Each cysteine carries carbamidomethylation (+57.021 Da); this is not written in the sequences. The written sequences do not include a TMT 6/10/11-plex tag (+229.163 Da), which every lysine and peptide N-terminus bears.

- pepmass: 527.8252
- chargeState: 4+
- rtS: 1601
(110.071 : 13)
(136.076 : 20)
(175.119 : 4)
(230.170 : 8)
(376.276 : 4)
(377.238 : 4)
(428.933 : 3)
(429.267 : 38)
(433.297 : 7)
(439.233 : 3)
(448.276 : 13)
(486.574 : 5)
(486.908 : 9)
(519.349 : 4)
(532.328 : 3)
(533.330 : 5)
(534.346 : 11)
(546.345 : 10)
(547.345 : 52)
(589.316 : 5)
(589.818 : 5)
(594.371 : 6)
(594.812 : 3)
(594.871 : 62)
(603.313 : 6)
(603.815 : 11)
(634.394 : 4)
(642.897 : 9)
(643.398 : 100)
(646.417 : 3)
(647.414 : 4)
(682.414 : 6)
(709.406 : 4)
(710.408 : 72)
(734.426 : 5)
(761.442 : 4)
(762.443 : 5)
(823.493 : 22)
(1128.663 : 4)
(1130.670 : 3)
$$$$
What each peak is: 136.08 -> Y immonium, 230.17 -> intact tag, 376.28 -> y1, 377.24 -> b1, 429.27 -> y8^3, 433.30 -> y2, 448.28 -> b2, 519.35 -> a3, 534.35 -> y3, 546.35 -> y6^2, 547.35 -> b3, 594.87 -> y7^2, 634.39 -> y8-H2O^2, 643.40 -> y8^2, 682.41 -> a4, 710.41 -> b4, 734.43 -> y5, 823.49 -> b5
Sequences that fit: {"FAVYLPPKAETGK": 0.99}
PTMs: only the fixed ones; Chemical formula: C92[13C]12H165N18[15N]3O24; Theoretical neutral mass: 2107.2650 Da; Mass error: +3.2 ppm; Share of listed intensity explained: 79%; Backbone bonds with an ion: 11 of 12; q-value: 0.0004; Protein match: S-formylglutathione hydrolase (ESD, P10768); Location: 32-44; Stretches of unproven order: A9-E10

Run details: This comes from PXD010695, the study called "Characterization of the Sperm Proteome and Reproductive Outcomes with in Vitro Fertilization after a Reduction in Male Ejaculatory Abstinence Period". Material from Homo sapiens was analysed. The sample: material: sperm from semen; clinical group: normal. Enzymatic digestion was performed using trypsin. Spectra were recorded on Orbitrap Fusion using HCD fragmentation.